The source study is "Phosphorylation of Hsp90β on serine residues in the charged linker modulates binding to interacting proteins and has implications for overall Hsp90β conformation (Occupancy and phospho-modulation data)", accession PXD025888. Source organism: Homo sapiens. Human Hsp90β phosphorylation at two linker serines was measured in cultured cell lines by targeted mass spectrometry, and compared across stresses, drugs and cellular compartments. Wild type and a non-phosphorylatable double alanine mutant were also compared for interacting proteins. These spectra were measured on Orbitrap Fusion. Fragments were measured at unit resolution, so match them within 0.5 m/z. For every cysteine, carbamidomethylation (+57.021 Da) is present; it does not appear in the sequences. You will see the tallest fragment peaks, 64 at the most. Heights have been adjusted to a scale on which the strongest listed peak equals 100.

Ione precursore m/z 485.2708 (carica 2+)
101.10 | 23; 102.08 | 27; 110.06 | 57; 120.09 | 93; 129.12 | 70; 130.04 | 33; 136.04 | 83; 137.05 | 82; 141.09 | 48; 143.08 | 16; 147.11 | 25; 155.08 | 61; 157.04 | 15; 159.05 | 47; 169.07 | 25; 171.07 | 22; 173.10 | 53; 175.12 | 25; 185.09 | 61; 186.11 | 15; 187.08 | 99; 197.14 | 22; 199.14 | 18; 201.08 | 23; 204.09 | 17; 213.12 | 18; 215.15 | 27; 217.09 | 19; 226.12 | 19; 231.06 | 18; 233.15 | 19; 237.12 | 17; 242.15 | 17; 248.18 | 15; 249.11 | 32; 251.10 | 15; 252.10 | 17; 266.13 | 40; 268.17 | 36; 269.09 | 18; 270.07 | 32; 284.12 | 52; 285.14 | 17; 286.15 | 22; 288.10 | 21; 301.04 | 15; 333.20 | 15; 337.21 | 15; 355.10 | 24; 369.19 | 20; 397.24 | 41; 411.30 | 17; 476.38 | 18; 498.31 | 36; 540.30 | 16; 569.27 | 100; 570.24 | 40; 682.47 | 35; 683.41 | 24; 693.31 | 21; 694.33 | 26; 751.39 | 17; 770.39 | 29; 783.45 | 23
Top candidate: ADTIATIEK[Label:13C(6)15N(2)]
P(correct): 0.99
Modified residues: a heavy SILAC label on K9
Theoretical neutral mass: 968.5270 Da
Precursor mass error: +0.1 ppm
Matched intensity: 31%
Protein: Ubiquitin carboxyl-terminal hydrolase 4 (USP4, Q13107)
Organism: Homo sapiens
Precursor neutral mass: 968.527 Da
Order taken from the database: A1-D2
Fragment annotation:
mz,ion
569.27,y5
187.08,b2
155.08,y1
284.12,y2
159.05,a2
397.24,y3
570.24,y5 13C
498.31,y4
682.47,y6
270.07,b3-H2O
169.07,b2-H2O
783.45,y7
288.10,b3
476.38,precursor-H2O 2+